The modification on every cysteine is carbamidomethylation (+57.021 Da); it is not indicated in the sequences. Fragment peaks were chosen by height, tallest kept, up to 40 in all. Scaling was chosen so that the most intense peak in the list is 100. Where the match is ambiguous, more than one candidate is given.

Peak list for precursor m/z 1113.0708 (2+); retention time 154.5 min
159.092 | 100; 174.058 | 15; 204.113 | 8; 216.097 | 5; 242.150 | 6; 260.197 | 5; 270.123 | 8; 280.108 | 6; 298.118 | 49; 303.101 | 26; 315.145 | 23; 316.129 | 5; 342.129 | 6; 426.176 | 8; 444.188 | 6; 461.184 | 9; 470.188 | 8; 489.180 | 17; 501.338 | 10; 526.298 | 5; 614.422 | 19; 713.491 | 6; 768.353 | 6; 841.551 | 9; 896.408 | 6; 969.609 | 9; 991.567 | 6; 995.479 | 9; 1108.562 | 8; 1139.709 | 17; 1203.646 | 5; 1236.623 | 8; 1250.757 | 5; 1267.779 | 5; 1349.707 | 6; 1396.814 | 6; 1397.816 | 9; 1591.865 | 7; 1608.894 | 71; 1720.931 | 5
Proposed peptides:
- [+42.0106]-MEWQPDEQGLQQVLQLLK: secure
Mods: acetylation on the N-terminus
Formula: C99H157N25O31S
Backbone bonds with an ion: 13 of 17
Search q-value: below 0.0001
Residues the ladder does not order: P5-D6, G9-L10, Q15-L16, L17-K18
Annotation: 159.09 -> Imm-W; 174.06 -> b1; 242.15 -> internal LQ; 260.20 -> y2; 298.12 -> internal EW-H2O; 303.10 -> b2; 315.15 -> internal WQ; 316.13 -> internal EW; 342.13 -> internal PDE; 426.18 -> internal EWQ-H2O; 444.19 -> internal EWQ; 461.18 -> a3; 470.19 -> internal QPDE; 489.18 -> b3; 501.34 -> y4; 614.42 -> y5; 713.49 -> y6; 841.55 -> y7; 969.61 -> y8; 1139.71 -> y10; 1250.76 -> y11-NH3; 1267.78 -> y11; 1396.81 -> y12; 1397.82 -> y12 13C; 1591.87 -> y14-NH3; 1608.89 -> y14

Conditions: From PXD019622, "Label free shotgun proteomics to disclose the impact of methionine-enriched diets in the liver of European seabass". Sample source (organism): Dicentrarchus labrax. The sample: material: liver; time: 85 days of feeding. Proteins were digested with trypsin. Note that the instrument was Q Exactive.